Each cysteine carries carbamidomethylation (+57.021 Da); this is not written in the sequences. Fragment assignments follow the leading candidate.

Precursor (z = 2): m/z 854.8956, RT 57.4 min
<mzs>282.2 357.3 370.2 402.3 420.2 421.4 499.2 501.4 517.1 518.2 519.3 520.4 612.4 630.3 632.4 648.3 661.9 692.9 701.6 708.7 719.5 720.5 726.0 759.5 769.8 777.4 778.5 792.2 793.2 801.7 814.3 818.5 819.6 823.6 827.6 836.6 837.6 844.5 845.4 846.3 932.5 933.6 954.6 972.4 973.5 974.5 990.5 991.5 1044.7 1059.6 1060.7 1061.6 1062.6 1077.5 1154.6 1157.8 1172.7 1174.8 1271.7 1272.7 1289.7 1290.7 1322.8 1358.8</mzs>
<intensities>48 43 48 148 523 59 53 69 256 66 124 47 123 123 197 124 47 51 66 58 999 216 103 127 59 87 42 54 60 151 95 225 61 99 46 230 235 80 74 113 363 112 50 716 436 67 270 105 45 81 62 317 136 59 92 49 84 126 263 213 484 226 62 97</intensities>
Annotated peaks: 519.3 (y4) | 632.4 (y5) | 818.5 (y6) | 990.5 (y8) | 719.5 (b6) | 1077.5 (b9) | 501.4 (y4-H2O) | 499.2 (b4-H2O) | 759.5 (b7-NH3) | 1059.6 (b9-H2O) | 1172.7 (b10-H2O) | 846.3 (prec-H2O++) | 520.4 (y4 13C) | 720.5 (b6 13C) | 819.6 (y6 13C) | 991.5 (y8 13C) | 1060.7 (b9-H2O 13C)
Putative peptide: NFRVSDGDWICPDK (90%)
PTMs: only the fixed ones | Molecular formula: C74H109N21O24S | Theoretical neutral mass: 1707.7675 Da | Precursor mass error: +5.3 ppm | Taxon: Homo sapiens | Order not fixed by the main ion series: N1-D6, G7-D8, C11-K14

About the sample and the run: Sample species: Homo sapiens. Conditions of this sample: material: blood serum. The sample was digested using trypsin. Which instrument? LTQ Orbitrap Velos. Low-resolution MS/MS; allow 0.5 m/z on fragment masses.